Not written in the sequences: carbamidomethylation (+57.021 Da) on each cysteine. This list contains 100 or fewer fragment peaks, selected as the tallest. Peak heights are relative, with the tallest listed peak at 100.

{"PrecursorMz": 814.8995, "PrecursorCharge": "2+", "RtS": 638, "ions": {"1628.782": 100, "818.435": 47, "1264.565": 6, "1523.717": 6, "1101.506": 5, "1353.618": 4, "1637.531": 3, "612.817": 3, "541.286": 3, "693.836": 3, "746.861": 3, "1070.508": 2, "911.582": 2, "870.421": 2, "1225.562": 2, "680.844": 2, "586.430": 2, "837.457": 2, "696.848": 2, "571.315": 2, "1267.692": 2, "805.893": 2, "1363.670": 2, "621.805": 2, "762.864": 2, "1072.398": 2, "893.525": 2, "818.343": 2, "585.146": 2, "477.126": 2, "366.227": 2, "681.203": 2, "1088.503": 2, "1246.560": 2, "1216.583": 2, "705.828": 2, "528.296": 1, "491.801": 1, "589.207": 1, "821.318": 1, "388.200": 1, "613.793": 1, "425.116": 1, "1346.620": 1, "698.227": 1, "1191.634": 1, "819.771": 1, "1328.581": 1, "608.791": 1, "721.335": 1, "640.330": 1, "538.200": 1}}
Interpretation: HKVYACEVTHQGLS (confidence 0.85)
Monoisotopic mass: 1627.7777 Da
Error: +4.2 ppm
Intensity explained: 15%
Bonds covered: 8 of 13
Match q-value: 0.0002
Observed mass: 1627.784 Da
Order not fixed by the main ion series: H1-V3, A5-C6, E7-T9
Fragment assignments: 528.30 [b4]; 705.83 [b12++]; 805.89 [p-H2O++]; 870.42 [y8]; 1070.51 [b9-H2O]; 1088.50 [b9]; 1101.51 [y10]; 1225.56 [b10]; 1246.56 [y11-H2O]; 1264.57 [y11]; 1346.62 [y12-NH3]; 1353.62 [b11]; 1523.72 [b13]

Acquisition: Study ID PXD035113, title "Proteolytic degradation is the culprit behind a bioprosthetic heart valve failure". Derived from Homo sapiens. The protease here was trypsin. MS/MS acquired on maXis.